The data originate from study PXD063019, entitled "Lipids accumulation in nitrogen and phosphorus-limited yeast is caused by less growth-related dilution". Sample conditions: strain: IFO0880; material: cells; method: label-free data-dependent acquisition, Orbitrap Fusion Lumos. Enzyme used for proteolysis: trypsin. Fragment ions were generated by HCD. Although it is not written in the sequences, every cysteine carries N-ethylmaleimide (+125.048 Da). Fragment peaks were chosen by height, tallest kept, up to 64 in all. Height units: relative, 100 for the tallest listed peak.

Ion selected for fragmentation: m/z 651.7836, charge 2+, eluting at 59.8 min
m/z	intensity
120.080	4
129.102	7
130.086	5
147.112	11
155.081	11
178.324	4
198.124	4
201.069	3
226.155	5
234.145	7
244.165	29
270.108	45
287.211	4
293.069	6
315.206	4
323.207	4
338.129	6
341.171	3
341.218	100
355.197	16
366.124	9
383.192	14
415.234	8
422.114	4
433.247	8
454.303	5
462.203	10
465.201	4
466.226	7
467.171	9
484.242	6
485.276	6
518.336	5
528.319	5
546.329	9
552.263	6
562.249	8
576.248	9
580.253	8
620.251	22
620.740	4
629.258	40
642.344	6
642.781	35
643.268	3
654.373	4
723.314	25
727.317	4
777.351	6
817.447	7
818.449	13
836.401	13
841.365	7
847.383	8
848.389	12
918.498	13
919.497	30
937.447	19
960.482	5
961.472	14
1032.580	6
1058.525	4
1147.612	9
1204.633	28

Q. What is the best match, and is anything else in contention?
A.
1) CHTIFNCSK - confident

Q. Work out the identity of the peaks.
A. 120.080 is immonium F | 129.102 is y1-H2O | 130.086 is y1-NH3 | 147.112 is y1 | 201.069 is a1 | 234.145 is y2 | 338.129 is a2 | 366.124 is b2 | 462.203 is y3 | 467.171 is b3 | 552.263 is a4 | 562.249 is b4-H2O | 576.248 is y4 | 580.253 is b4 | 642.781 is precursor-H2O²⁺ | 643.268 is precursor-NH3²⁺ | 723.314 is y5 | 727.317 is b5 | 836.401 is y6 | 841.365 is b6 | 937.447 is y7

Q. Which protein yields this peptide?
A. Succinate dehydrogenase [ubiquinone] iron-sulfur subunit, mitochondrial (RHTO0S_06e01596g, A0A061B326, Rhodotorula toruloides), residues 232 to 240; it is shared, with other genes numbering 2.

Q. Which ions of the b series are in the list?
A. b2, b3, b4, b5 and b6.

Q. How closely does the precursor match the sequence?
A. From the calculated m/z, 651.7839, an error of -0.5 ppm follows.

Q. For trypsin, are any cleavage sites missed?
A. No, none.